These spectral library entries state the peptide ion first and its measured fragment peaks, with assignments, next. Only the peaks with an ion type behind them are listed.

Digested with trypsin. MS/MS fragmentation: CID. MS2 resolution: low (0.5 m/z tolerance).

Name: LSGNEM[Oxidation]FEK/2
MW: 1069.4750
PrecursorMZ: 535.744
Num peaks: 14
201.2 11 b2
276.3 5 y2
423.2 10 y3
479.2 11 y8^2
484.4 6 b5-NH3
501.2 9 b5
527.2 100 precursor-H2O^2
570.5 9 y4
699.5 7 y5
813.4 7 y6
870.5 72 y7
871.5 27 y7 iso1
924.3 6 b8
957.5 18 y8
How sure: 99%